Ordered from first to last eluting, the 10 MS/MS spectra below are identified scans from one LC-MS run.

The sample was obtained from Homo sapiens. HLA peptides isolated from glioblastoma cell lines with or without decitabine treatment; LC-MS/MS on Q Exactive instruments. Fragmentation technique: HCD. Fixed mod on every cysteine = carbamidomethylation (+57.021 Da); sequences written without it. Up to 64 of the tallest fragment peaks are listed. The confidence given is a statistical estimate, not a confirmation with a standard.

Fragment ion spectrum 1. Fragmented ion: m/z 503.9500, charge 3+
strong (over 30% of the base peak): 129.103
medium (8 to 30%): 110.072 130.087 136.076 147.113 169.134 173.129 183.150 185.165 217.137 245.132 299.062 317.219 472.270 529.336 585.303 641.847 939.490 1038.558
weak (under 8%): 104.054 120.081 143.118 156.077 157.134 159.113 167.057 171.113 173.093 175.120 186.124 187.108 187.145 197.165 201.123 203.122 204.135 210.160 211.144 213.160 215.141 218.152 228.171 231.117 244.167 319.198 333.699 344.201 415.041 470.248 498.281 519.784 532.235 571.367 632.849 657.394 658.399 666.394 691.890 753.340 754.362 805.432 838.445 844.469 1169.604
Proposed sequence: KVIMVTGDHPITAK (probable, 90%)
Modified residues: none
Precursor mass error: -6.8 ppm
Matched intensity: 57%
Marked peaks:
104.054  immonium M
110.072  immonium H
129.103  y1-H2O
130.087  y1-NH3
147.113  y1
201.123  y2-NH3
210.160  b2-H2O
211.144  b2-NH3
218.152  y2
228.171  b2
319.198  y3
333.699  y6^2
344.201  internal VIM
470.248  y9^2
498.281  parent-NH3^3
519.784  y10^2
529.336  y5
571.367  b5
585.303  y11^2
641.847  y12^2
666.394  y6
838.445  y8
844.469  b8
939.490  y9
1038.558  y10
1169.604  y11

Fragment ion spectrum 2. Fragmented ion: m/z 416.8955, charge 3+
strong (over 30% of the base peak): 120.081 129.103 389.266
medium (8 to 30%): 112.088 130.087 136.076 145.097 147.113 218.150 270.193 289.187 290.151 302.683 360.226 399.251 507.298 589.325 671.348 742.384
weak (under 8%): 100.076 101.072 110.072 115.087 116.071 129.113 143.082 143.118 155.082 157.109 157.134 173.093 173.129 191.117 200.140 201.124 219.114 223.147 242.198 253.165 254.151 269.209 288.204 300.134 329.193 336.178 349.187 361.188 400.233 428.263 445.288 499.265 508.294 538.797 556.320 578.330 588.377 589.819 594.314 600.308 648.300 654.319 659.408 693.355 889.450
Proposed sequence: ATRVQDAFAAAK (secure, 99%)
Modified residues: none
Precursor mass error: +1.9 ppm
Matched intensity: 60%
From protein: Large neutral amino acids transporter small subunit 1 (SLC7A5, Q01650)
Marked peaks:
101.072  immonium Q
112.088  immonium R-NH3
115.087  internal AA-CO
120.081  immonium F
129.103  y1-H2O
129.113  immonium R
130.087  y1-NH3
143.082  internal AA
145.097  y3^2
147.113  y1
155.082  b2-H2O
173.093  b2
191.117  internal AF-CO
200.140  y2-H2O
201.124  y2-NH3
218.150  y2
219.114  internal AF
254.151  y5^2
289.187  y3
290.151  internal AFA
329.193  b3
336.178  b6^2
360.226  y4
361.188  internal AFAA
428.263  b4
499.265  internal RVQD
507.298  y5
538.797  y10^2
556.320  b5
578.330  y6
589.325  y11^2
654.319  b6-NH3
671.348  b6
693.355  y7
742.384  b7
889.450  b8

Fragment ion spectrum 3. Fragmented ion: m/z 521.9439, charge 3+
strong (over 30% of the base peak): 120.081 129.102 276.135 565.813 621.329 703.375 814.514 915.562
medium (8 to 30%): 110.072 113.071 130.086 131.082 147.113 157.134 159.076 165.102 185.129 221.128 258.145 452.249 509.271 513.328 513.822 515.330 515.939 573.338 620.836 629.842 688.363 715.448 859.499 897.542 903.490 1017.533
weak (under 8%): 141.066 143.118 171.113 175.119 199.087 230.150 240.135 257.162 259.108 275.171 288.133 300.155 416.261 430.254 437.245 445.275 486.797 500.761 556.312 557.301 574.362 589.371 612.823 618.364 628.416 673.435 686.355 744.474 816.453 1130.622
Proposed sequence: GTFQLNSKDQGLQK (secure, 99%)
Modified residues: none
Precursor mass error: +2.9 ppm
Matched intensity: 62%
From protein: Intermembrane lipid transfer protein VPS13C (VPS13C, Q709C8)
Marked peaks:
120.081  immonium F
129.102  y1-H2O
130.086  y1-NH3
131.082  a2
141.066  b2-H2O
143.118  internal GL-CO
147.113  y1
159.076  b2
171.113  internal GL
257.162  y2-H2O
258.145  y2-NH3
275.171  y2
276.135  internal FQ
288.133  b3-H2O
445.275  y4
452.249  y8^2
500.761  y9-NH3^2
509.271  y9^2
515.939  parent-H2O^3
556.312  y5-NH3
557.301  y10-NH3^2
565.813  y10^2
573.338  y5
620.836  y11-H2O^2
621.329  y11-NH3^2
629.842  y11^2
688.363  y6
703.375  y12^2
816.453  y7
903.490  y8
1017.533  y9
1130.622  y10

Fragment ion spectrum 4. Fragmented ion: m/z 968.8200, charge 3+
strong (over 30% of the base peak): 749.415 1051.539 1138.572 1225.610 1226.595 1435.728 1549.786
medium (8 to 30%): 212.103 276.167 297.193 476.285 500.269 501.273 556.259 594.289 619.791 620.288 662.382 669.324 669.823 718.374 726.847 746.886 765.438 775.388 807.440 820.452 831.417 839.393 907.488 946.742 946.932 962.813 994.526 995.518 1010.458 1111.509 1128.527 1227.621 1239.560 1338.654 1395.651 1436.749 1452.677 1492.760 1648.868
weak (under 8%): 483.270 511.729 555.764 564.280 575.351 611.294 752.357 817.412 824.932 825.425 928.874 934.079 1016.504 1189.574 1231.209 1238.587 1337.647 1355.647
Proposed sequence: QPADKASASGSGAQVGGPISSGSSASSVTVTR (secure, 99%)
Modified residues: none
Precursor mass error: +5.5 ppm
Matched intensity: 74%
From protein: Prelamin-A/C (LMNA, P02545)
Marked peaks:
212.103  internal GGP
276.167  y2
476.285  y4
555.764  b13-H2O^2
556.259  b13-NH3^2
575.351  y5
594.289  b6-NH3
619.791  b14-H2O^2
620.288  b14-NH3^2
662.382  y6
669.324  b15-H2O^2
669.823  b15-NH3^2
718.374  y15^2
726.847  b17-NH3^2
746.886  y16^2
749.415  y7
752.357  b8-NH3
775.388  y17^2
820.452  y8
824.932  y18^2
831.417  b19-H2O^2
839.393  b9-NH3
907.488  y9
962.813  parent-H2O^3
994.526  y10
1016.504  y23-NH3^2
1051.539  y11
1111.509  b13-NH3
1128.527  b13
1138.572  y12
1225.610  y13
1238.587  b14-H2O
1239.560  b14-NH3
1337.647  b15-H2O
1355.647  b15
1395.651  b16-NH3
1435.728  y15
1452.677  b17-NH3
1492.760  y16
1549.786  y17
1648.868  y18

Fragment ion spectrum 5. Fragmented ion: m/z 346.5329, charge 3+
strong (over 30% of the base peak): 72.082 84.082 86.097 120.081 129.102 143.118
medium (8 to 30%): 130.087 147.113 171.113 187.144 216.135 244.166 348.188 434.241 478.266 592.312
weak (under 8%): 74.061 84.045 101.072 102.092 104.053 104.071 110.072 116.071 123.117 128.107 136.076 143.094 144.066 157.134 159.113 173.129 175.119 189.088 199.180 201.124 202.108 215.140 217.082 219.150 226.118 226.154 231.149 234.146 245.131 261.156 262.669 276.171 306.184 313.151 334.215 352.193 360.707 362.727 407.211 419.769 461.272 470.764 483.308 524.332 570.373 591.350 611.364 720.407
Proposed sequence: AVFKMLSNK (secure, 99%)
Modified residues: none
Precursor mass error: +2.8 ppm
Matched intensity: 72%
From protein: Ubiquitin-like protein 7 (UBL7, Q96S82)
Marked peaks:
72.082  immonium V
74.061  y1^2
84.082  immonium K-NH3
86.097  immonium L/I
104.053  immonium M
120.081  immonium F
129.102  y1-H2O
130.087  y1-NH3
143.118  a2
147.113  y1
171.113  b2
173.129  internal LS-CO
201.124  internal LS
245.131  internal ML
261.156  y2
276.171  internal FK
348.188  y3
352.193  y6-NH3^2
360.707  y6^2
407.211  internal FKM
434.241  y7^2
461.272  y4
592.312  y5
720.407  y6

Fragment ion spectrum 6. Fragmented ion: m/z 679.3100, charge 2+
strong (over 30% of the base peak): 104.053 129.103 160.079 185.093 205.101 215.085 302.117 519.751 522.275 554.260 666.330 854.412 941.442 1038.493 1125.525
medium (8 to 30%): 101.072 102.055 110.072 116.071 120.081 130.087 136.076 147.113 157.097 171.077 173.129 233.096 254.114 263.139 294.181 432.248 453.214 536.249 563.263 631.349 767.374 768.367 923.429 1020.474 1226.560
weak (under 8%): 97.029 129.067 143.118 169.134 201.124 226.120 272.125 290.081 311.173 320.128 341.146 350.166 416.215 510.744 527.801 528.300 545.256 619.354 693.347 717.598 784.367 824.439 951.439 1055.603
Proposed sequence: MTSPSSTGSPMFK (secure, 99%)
Modified residues: none
Precursor mass error: +0.1 ppm
Matched intensity: 75%
From protein: Nuclear pore complex protein Nup153 (NUP153, P49790)
Marked peaks:
104.053  immonium M
120.081  immonium F
129.103  y1-H2O
130.087  y1-NH3
147.113  y1
157.097  internal SP-CO
185.093  internal SP
205.101  a2
215.085  b2-H2O
233.096  b2
254.114  internal SPS-H2O
272.125  internal SPS
294.181  y2
302.117  b3-H2O
320.128  b3
510.744  y10-H2O^2
519.751  y10^2
522.275  y4
554.260  y11-H2O^2
563.263  y11^2
666.330  y6
767.374  y7
854.412  y8
923.429  y9-H2O
941.442  y9
1020.474  y10-H2O
1038.493  y10
1125.525  y11
1226.560  y12

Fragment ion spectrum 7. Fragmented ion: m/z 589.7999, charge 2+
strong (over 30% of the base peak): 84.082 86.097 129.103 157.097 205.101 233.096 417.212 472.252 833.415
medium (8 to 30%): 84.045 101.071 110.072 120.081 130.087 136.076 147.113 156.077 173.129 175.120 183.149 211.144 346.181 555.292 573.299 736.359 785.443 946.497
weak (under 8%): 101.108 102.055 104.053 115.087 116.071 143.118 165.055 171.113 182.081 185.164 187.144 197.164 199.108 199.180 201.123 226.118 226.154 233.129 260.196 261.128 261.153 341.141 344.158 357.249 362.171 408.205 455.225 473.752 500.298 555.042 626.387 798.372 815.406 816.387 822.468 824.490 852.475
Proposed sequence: TMLPYTPNNK (secure, 99%)
Modified residues: none
Precursor mass error: +4.3 ppm
Matched intensity: 73%
From protein: Signal-induced proliferation-associated 1-like protein 1 (SIPA1L1, O43166)
Marked peaks:
84.082  immonium K-NH3
86.097  immonium L/I
101.108  immonium K
104.053  immonium M
129.103  y1-H2O
130.087  y1-NH3
136.076  immonium Y
147.113  y1
171.113  internal TP-CO
183.149  internal LP-CO
199.108  internal TP
205.101  a2
211.144  internal LP
233.096  b2
261.153  y2
344.158  internal PYT-H2O
346.181  b3
362.171  internal PYT
408.205  y7-H2O^2
417.212  y7^2
455.225  y4-NH3
472.252  y4
473.752  y8^2
555.292  y5-H2O
573.299  y5
736.359  y6
815.406  y7-H2O
816.387  y7-NH3
833.415  y7
946.497  y8

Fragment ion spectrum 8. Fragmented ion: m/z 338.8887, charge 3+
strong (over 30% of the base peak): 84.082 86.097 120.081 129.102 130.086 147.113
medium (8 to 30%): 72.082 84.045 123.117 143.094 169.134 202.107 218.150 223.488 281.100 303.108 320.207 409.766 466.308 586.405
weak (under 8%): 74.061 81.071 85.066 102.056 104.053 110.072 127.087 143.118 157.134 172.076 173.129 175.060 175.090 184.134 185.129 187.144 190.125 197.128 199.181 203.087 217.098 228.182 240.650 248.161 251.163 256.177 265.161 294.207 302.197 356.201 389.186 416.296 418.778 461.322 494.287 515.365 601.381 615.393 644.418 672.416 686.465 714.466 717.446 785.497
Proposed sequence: LLAMAVIRK (secure, 98%)
Modified residues: none
Precursor mass error: +2.3 ppm
Matched intensity: 47%
From protein: THAP domain-containing protein 11 (THAP11, Q96EK4)
Marked peaks:
72.082  immonium V
74.061  y1^2
84.082  immonium K-NH3
86.097  immonium L/I
104.053  immonium M
129.102  y1-H2O
130.086  y1-NH3
147.113  y1
199.181  a2
416.296  y3
515.365  y4
586.405  y5
717.446  y6

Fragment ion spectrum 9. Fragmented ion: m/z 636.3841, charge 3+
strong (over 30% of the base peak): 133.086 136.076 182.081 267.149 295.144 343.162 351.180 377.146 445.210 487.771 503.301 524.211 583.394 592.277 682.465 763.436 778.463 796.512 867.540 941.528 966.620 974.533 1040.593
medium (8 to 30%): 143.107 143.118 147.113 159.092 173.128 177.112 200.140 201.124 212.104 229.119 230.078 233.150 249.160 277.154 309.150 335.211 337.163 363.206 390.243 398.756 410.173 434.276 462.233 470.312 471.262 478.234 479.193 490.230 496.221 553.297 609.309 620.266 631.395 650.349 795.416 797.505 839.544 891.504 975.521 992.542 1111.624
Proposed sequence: TRLVLVNAVYFKGLWK (secure, 99%)
Modified residues: none
Precursor mass error: +5.9 ppm
Matched intensity: 39%
From protein: Glia-derived nexin (SERPINE2, P07093)
Marked peaks:
136.076  immonium Y
147.113  y1
159.092  immonium W
390.243  b7-NH3^2
398.756  b7^2
434.276  b8^2
470.312  b4
471.262  y7^2
503.301  y4
583.394  b5
631.395  y5
682.465  b6
778.463  y6
796.512  b7
839.544  a8
867.540  b8
941.528  y7
966.620  b9
1040.593  y8
1111.624  y9

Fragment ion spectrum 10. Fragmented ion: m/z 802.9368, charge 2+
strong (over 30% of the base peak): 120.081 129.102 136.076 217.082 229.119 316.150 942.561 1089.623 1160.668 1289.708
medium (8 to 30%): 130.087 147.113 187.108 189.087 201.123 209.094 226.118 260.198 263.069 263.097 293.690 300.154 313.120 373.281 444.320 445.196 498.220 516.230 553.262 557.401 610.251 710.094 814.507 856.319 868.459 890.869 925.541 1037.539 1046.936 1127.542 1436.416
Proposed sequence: TDVEAFQQELALLK (secure, 99%)
Modified residues: none
Precursor mass error: +8.3 ppm
Matched intensity: 77%
From protein: P antigen family member 5 (PAGE5, Q96GU1)
Marked peaks:
120.081  immonium F
129.102  y1-H2O
130.087  y1-NH3
147.113  y1
189.087  a2
201.123  internal VE-CO
217.082  b2
229.119  internal VE
260.198  y2
300.154  internal VEA
316.150  b3
373.281  y3
444.320  y4
445.196  b4
498.220  b5-H2O
516.230  b5
557.401  y5
814.507  y7
925.541  y8-NH3
942.561  y8
1089.623  y9
1160.668  y10
1289.708  y11